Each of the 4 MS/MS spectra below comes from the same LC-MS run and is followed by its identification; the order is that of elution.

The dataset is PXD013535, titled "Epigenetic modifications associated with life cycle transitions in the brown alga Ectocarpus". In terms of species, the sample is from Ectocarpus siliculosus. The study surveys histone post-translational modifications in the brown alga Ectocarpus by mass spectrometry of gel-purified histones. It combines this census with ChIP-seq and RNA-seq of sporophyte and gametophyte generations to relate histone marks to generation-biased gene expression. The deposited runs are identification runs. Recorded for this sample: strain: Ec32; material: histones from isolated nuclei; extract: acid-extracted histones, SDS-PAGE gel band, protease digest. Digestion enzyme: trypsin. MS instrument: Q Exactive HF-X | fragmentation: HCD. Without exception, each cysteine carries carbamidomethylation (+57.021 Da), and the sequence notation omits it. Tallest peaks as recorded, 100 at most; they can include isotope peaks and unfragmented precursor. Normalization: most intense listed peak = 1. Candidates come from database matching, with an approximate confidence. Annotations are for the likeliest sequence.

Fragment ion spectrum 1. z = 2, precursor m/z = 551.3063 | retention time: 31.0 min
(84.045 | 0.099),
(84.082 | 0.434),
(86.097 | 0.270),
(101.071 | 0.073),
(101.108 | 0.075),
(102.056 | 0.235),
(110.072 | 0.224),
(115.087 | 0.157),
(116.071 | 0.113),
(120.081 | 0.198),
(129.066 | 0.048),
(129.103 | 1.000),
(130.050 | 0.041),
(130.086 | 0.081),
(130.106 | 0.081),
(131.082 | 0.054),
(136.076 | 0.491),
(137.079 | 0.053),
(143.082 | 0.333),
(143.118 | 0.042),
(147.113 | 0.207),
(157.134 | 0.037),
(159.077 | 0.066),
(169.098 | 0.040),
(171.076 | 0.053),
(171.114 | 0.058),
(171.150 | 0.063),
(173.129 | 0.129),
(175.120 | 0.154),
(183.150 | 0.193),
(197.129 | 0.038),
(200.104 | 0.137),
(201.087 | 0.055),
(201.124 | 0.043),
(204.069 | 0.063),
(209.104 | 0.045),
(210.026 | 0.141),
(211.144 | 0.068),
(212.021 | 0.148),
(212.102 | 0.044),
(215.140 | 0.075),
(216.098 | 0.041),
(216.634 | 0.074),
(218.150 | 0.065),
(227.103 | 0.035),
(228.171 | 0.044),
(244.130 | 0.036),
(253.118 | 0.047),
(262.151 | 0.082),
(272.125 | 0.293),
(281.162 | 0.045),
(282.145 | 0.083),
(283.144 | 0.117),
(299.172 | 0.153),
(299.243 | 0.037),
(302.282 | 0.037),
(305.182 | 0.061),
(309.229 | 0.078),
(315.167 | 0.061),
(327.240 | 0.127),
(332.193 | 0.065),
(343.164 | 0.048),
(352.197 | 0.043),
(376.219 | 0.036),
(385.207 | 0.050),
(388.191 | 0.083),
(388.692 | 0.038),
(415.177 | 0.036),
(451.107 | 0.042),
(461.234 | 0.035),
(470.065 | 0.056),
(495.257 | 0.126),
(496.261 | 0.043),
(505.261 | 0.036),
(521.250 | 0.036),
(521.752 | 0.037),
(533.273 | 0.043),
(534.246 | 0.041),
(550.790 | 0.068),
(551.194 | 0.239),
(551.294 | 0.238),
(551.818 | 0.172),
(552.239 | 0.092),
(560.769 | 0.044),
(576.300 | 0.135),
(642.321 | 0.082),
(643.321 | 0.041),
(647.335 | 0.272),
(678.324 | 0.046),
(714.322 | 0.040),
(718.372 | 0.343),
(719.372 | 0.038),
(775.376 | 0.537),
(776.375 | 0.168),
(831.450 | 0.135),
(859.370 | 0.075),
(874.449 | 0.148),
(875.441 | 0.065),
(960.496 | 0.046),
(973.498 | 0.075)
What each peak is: 84.045 [imm E-H2O], 84.082 [imm K-NH3], 101.108 [a1], 102.056 [imm E], 175.120 [y1], 211.144 [b2-NH3], 228.171 [b2], 262.151 [y2], 299.243 [a3], 309.229 [b3-H2O], 327.240 [b3], 388.191 [y6++], 388.692 [y6++ M+1], 678.324 [y5], 775.376 [y6], 776.375 [y6 M+1], 874.449 [y7]
Peptide call: KVVPWTESR, probability 0.99
Bond coverage: 5 of 8
Another precursor seems to contribute: AAELAAAEASAK, 2+, precursor 551.79. Ions: 143.082 [b2], 147.113 [y1], 218.150 [y2], 272.125 [b3], 305.182 [y3], 376.219 [y4], 385.207 [b4], 505.261 [y5], 576.300 [y6], 647.335 [y7], 718.372 [y8]

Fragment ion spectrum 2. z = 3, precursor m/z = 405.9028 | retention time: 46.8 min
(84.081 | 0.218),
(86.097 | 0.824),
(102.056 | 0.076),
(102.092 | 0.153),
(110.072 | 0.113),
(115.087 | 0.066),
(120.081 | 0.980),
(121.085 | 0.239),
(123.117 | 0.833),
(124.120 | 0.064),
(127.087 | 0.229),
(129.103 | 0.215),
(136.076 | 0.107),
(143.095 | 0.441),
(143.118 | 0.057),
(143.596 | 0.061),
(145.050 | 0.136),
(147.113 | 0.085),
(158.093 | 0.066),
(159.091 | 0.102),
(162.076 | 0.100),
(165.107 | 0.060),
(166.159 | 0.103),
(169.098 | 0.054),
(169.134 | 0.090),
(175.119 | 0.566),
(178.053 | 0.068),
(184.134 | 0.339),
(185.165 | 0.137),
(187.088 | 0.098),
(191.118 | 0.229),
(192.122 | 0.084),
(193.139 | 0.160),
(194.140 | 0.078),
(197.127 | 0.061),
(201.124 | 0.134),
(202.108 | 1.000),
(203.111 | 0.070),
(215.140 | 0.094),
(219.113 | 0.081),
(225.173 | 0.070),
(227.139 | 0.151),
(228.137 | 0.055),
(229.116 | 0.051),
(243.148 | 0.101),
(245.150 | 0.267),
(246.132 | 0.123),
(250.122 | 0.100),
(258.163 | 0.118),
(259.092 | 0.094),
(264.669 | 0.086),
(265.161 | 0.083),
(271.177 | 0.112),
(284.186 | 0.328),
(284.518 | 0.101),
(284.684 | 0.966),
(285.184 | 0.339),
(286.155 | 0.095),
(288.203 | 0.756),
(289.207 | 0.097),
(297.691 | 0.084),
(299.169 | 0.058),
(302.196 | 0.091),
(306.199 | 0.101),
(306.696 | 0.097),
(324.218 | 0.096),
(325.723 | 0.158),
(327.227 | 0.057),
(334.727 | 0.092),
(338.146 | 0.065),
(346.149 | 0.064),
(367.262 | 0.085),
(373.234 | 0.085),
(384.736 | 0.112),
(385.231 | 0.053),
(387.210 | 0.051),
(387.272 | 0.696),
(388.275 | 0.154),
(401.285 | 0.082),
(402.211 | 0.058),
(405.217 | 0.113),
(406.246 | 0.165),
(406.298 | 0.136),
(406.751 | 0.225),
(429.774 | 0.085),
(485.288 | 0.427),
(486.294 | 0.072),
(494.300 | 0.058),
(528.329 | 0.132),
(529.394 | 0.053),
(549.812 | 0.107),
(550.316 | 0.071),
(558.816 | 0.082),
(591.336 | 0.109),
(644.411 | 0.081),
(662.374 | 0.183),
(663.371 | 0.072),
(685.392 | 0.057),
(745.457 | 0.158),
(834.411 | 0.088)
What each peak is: 84.081 [imm K-NH3], 86.097 [imm L/I], 102.056 [imm E], 158.093 [y1-NH3], 175.119 [y1], 201.124 [a2], 229.116 [b2], 271.177 [y2-NH3], 288.203 [y2], 289.207 [y2 M+1], 373.234 [y6++], 401.285 [y3], 429.774 [y7++], 485.288 [y8-H2O++], 494.300 [y8++], 549.812 [y9-H2O++], 550.316 [y9-H2O++ M+1], 558.816 [y9++], 644.411 [y5], 745.457 [y6]
Peptide call: VEEITDKLLR, probability 0.99
Bond coverage: 8 of 9

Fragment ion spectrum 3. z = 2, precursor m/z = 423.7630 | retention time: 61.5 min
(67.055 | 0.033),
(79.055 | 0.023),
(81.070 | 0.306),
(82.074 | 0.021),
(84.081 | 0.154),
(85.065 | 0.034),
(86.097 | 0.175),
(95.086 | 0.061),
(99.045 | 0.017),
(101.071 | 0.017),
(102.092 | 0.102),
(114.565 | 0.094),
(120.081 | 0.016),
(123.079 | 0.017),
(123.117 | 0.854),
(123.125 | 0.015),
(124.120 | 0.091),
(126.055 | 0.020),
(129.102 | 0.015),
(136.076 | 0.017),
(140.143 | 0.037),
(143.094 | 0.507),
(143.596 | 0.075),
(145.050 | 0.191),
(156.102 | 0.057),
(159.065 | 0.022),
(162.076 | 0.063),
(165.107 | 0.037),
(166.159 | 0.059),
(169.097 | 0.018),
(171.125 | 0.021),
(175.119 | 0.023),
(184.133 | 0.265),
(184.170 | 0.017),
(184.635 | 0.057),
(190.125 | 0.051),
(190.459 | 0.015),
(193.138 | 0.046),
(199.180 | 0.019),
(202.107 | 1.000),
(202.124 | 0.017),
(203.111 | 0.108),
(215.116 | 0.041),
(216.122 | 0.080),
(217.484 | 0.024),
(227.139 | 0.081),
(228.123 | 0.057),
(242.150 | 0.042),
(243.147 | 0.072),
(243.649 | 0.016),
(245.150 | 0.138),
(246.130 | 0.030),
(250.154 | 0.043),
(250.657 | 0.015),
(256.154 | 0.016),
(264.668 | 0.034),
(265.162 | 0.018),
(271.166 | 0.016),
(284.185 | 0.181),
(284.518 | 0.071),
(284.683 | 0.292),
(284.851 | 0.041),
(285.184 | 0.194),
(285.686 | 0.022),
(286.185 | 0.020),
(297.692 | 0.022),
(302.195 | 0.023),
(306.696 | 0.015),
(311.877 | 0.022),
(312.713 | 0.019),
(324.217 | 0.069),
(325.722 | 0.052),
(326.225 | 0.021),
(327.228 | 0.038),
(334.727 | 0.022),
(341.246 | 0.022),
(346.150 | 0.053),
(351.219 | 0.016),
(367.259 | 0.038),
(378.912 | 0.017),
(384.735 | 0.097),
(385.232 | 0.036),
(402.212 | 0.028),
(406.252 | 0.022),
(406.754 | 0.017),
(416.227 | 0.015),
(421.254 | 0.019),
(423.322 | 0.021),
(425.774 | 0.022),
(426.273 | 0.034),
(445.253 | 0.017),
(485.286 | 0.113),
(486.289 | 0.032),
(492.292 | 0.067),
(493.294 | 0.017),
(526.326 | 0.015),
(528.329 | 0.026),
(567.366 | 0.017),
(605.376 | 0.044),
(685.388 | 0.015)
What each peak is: 86.097 [imm L/I], 101.071 [a2], 120.081 [imm F], 175.119 [y1], 242.150 [b3], 351.219 [y6-NH3++], 421.254 [y3], 426.273 [b5], 492.292 [y4], 493.294 [y4 M+1], 605.376 [y5]
Peptide call: GAILAVFR, probability 0.90
Bond coverage: 4 of 7

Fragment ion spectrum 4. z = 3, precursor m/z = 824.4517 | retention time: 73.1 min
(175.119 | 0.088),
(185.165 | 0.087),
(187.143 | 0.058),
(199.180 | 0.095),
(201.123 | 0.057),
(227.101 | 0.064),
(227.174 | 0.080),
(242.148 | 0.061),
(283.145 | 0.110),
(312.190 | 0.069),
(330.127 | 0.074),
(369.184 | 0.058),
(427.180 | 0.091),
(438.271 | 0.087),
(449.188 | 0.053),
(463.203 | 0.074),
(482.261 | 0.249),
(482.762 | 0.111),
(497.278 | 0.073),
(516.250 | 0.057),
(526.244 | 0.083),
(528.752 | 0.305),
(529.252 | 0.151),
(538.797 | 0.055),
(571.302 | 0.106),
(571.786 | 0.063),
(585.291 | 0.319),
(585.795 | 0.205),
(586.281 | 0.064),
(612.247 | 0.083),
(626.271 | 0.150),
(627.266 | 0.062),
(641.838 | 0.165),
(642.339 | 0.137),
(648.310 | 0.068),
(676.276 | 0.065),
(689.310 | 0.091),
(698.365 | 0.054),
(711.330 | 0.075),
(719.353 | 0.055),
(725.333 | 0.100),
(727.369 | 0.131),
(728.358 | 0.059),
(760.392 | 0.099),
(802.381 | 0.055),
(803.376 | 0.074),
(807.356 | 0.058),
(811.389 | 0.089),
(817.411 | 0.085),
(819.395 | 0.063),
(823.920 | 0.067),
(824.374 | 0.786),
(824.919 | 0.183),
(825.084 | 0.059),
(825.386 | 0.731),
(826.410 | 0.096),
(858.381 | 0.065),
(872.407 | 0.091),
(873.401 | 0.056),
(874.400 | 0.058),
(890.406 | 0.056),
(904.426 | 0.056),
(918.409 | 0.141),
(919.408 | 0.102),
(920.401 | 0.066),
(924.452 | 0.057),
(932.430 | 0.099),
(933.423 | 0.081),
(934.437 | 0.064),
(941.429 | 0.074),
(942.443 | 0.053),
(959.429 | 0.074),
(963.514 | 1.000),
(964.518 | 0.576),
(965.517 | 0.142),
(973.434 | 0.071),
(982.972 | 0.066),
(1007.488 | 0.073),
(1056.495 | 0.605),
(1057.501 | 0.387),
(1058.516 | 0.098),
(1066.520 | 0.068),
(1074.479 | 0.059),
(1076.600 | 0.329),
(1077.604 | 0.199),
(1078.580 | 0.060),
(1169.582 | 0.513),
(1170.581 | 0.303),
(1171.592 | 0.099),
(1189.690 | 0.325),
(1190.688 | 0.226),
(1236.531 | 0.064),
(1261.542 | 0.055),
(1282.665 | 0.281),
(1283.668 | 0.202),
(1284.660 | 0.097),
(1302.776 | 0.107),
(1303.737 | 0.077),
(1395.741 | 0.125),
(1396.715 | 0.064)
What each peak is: 199.180 [int. II-CO], 201.123 [int. TV], 227.101 [int. PE], 227.174 [int. II], 330.127 [int. VDD], 427.180 [int. PEEA], 438.271 [y3], 482.261 [y8++], 482.762 [y8++ M+1], 528.752 [b10++], 529.252 [b10++ M+1], 538.797 [y9++], 585.291 [b11++], 585.795 [b11++ M+1], 641.838 [b12++], 642.339 [b12++ M+1], 689.310 [int. PEEAVY], 698.365 [b13++], 727.369 [b7], 924.452 [b9-NH3], 963.514 [y8], 964.518 [y8 M+1], 965.517 [y8 M+2], 1056.495 [b10], 1057.501 [b10 M+1], 1076.600 [y9], 1077.604 [y9 M+1], 1169.582 [b11], 1170.581 [b11 M+1], 1171.592 [b11 M+2], 1189.690 [y10], 1190.688 [y10 M+1], 1282.665 [b12], 1283.668 [b12 M+1], 1284.660 [b12 M+2], 1302.776 [y11], 1395.741 [b13]
Peptide call: ERPSGTVVDDIIILPEEAVYKK, probability 0.90
Bond coverage: 7 of 21